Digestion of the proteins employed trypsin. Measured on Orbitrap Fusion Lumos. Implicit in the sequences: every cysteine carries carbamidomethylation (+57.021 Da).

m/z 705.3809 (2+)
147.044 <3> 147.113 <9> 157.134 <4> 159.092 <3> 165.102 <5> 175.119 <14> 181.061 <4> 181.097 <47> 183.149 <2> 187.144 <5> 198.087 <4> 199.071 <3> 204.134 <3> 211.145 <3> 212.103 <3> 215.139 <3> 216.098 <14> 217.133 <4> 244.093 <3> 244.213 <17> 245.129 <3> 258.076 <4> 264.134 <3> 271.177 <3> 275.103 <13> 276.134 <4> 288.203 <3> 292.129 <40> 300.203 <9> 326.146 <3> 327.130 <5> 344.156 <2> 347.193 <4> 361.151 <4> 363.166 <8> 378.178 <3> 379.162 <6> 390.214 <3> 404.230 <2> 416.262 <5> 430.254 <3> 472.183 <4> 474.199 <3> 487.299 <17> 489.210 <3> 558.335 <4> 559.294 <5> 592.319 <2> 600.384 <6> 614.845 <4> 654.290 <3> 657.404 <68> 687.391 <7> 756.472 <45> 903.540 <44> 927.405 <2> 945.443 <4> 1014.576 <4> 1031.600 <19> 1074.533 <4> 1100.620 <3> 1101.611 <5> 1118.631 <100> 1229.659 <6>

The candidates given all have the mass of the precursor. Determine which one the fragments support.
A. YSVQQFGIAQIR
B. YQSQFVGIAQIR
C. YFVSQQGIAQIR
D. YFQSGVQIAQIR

It's B: YQSQFVGIAQIR. Match counts for b and y ions: 6 for A, 13 for B, 6 for C and 5 for D.

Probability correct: 0.99
Marked peaks: 175.119 [y1]; 198.087 [QS-H2O internal]; 216.098 [QS internal]; 264.134 [a2]; 271.177 [y2-NH3]; 275.103 [b2-NH3]; 276.134 [QF internal]; 288.203 [y2]; 292.129 [b2]; 326.146 [QSQ-H2O internal]; 344.156 [QSQ internal]; 361.151 [b3-H2O]; 363.166 [SQF internal]; 379.162 [b3]; 416.262 [y3]; 487.299 [y4]; 489.210 [b4-H2O]; 600.384 [y5]; 614.845 [y11-H2O(2+)]; 654.290 [b5]; 657.404 [y6]; 756.472 [y7]; 903.540 [y8]; 1014.576 [y9-NH3]; 1031.600 [y9]; 1100.620 [y10-H2O]; 1101.611 [y10-NH3]; 1118.631 [y10]; 1229.659 [y11-NH3]